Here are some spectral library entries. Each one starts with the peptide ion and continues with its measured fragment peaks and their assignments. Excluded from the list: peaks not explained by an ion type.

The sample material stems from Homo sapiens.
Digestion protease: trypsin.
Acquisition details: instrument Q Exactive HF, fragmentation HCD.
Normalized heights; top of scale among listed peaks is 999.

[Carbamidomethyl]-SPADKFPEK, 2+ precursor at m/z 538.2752
84.045;116 "Imm-E-18"
84.081;807 "Imm-K-17"
102.055;85 "Imm-E"
117.066;688 "a1"
129.102;999 "y1-18"
130.086;292 "y1-17"
147.113;597 "y1"
214.118;270 "a2"
224.103;106 "b2-18"
242.114;201 "b2"
258.146;89 "y2-18"
276.160;112 "y2"
284.124;166 "int PAD"
355.198;120 "y3-18"
373.207;664 "y3"
412.217;121 "int PADK"
466.247;724 "y8^2"
520.278;252 "y4"
556.273;116 "b5"
559.286;233 "int PADKF"
648.364;138 "y5"
703.337;192 "b6"
834.430;555 "y7"
929.437;91 "b8"
931.487;307 "y8"
Reliability: fairly confident, 85%

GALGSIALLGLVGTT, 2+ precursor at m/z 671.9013
101.071;284 "a2"
102.055;284 "y1-18"
120.066;999 "y1"
203.102;722 "y2-18"
221.113;575 "y2"
240.134;351 "int LGS-18"
242.147;500 "b3"
258.145;360 "int LGS"
260.124;789 "y3-18"
270.180;209 "int GLV"
271.176;224 "a4"
278.134;229 "y3"
284.196;412 "int LLG"
299.170;366 "b4"
329.182;331 "int ALGS"
355.233;346 "int ALLG"
359.192;648 "y4-18"
368.191;330 "b5-18"
383.264;260 "int LGLV"
386.201;250 "b5"
481.278;362 "b6-18"
529.297;369 "y6-18"
552.315;458 "b7-18"
570.325;211 "b7"
642.377;235 "y7-18"
665.397;367 "b8-18"
683.404;212 "b8"
835.507;256 "b10-18"
853.516;306 "b10"
Reliability: confident, 99%